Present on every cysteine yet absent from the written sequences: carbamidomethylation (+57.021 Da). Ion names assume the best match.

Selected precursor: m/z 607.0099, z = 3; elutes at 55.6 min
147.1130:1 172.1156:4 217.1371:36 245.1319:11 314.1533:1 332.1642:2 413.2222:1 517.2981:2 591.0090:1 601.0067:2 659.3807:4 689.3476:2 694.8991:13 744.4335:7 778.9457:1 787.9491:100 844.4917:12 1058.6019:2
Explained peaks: {"y14^2": 787.9491, "a2": 217.1371, "y12^2": 694.8991, "y15^2": 844.4917, "b2": 245.1319, "y13^2": 744.4335, "y11^2": 659.3807, "y4": 517.2981, "precursor-H2O^3": 601.0067, "b3": 332.1642, "y6": 689.3476, "b3-H2O": 314.1533, "b4-H2O": 413.2222, "y14-H2O^2": 778.9457, "y1": 147.1130}
Interpretation: MISVAFLRVIGDQLEK (near certain)
Formula: C82H139N21O23S
Error: +0.3 ppm
Matched intensity: 96%

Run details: Sample details: run type: standard. Peptide fragmentation: HCD. No biological sample was used; the peptides were synthesised.